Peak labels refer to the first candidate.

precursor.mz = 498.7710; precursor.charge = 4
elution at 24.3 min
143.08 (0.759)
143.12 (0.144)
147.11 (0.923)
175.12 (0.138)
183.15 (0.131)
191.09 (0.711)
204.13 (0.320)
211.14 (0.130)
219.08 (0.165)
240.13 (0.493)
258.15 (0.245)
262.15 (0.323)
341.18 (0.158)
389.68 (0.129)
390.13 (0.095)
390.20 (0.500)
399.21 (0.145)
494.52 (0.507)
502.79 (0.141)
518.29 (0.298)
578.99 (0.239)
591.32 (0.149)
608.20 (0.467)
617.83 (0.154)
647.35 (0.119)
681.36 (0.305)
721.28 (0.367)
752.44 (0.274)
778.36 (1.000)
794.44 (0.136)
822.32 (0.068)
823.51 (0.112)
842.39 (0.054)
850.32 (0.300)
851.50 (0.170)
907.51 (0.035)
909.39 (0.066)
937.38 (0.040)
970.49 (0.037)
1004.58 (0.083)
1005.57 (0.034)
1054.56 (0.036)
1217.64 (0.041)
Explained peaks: y1 at 147.11, internal PL-CO at 183.15, y2 at 204.13, internal PL at 211.14, b2-H2O at 240.13, b2 at 258.15, y6^2 at 341.18, y4 at 390.20, parent-NH3^4 at 494.52, y9^2 at 502.79, y5 at 518.29, b11-H2O^2 at 647.35, y6 at 681.36, y7 at 794.44, b7-H2O at 842.39, y8 at 907.51, b8-H2O at 970.49, y9 at 1004.58
Best candidate: EKTEDKEKPLIYKGEGK, probability 99%
Molecular formula: C88H146N22O30
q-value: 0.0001
From protein: Transcriptional regulator ATRX (Atrx, Q61687)
Residues: 2043-2059
Protein's organism: Mus musculus
Precursor neutral mass: 1991.055 Da
Residues whose order the peaks leave open: E1-K2, T3-K8, G14-E15

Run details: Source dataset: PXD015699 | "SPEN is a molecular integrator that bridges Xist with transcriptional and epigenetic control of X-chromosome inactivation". The material is from Mus musculus. Recorded for this sample: material: nuclear extract; extract: GFP-trap immunoprecipitate. The digesting enzyme was trypsin. Instrument used: Q Exactive HF-X. Fragmentation used: HCD.